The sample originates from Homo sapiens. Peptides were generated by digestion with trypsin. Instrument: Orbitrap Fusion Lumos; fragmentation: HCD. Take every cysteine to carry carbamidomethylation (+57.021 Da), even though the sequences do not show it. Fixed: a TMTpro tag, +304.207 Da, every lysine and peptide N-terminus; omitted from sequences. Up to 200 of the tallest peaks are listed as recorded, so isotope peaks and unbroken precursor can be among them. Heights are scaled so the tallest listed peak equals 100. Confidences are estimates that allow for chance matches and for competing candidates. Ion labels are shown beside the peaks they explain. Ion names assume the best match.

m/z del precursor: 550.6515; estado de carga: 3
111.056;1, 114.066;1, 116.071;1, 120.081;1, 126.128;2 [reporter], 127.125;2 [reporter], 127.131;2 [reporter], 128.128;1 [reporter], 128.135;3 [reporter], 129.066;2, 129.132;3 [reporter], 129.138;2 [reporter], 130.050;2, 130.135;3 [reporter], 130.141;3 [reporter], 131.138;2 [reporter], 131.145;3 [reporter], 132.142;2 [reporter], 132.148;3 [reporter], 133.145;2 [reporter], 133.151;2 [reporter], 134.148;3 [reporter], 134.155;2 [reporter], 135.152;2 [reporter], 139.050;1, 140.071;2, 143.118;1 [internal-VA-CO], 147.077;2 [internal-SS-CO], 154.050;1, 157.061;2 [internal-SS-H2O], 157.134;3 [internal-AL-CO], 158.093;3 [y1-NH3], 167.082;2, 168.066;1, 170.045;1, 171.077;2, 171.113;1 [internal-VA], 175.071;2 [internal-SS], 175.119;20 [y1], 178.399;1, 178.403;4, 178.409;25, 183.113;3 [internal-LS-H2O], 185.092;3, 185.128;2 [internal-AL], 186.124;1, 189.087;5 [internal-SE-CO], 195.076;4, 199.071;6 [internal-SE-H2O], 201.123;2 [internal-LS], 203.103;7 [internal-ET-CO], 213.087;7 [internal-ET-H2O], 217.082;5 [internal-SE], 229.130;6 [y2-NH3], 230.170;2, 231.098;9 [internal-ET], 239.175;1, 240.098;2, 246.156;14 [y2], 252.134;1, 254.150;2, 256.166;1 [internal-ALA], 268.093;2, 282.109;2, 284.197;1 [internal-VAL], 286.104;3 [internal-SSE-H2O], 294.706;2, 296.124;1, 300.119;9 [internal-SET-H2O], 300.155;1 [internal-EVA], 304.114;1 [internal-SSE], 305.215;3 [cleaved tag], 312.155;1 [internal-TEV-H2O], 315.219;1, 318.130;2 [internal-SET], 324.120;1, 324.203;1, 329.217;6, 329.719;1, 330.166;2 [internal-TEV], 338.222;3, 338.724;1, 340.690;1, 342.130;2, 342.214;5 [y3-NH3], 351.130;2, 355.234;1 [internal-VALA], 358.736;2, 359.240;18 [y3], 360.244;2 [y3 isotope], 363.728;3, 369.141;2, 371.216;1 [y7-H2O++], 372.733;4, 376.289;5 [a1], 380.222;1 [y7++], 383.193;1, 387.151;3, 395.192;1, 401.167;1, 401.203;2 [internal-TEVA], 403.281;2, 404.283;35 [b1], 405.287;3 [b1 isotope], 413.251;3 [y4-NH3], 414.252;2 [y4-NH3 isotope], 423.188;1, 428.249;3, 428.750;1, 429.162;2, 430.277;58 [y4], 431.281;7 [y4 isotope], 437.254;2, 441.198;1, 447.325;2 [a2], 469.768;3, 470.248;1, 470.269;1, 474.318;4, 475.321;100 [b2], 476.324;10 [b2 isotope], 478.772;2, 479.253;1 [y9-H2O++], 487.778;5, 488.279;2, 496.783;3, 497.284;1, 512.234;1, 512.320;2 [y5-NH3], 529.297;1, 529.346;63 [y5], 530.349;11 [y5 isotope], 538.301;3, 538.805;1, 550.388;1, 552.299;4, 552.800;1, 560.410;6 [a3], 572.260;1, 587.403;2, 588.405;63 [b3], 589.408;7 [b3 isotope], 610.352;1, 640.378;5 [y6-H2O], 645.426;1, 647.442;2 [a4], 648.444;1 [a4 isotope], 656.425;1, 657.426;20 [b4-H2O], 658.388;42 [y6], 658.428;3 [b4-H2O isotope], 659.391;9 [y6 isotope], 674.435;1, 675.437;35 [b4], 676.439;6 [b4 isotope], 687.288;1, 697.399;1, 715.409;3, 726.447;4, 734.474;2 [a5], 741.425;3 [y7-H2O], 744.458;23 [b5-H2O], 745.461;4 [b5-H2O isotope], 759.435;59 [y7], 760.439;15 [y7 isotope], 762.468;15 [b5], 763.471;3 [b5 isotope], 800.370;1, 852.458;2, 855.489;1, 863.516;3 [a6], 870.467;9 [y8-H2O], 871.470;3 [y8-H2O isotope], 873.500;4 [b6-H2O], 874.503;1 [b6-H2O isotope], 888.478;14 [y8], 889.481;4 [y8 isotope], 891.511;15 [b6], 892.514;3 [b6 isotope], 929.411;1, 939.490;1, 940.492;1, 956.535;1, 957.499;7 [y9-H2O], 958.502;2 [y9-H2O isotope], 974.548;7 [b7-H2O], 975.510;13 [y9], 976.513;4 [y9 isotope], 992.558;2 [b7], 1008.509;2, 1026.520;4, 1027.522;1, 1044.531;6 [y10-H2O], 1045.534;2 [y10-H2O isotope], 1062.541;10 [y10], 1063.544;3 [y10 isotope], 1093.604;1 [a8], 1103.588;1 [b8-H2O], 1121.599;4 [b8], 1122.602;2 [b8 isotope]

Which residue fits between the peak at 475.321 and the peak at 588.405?
With a residue mass of 113.084, leucine or isoleucine (L/I) matches the gap of 113.084.

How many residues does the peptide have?
Length: 13 residues.

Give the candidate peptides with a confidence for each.
VALSSETEVALAR
Confidence in the match: confident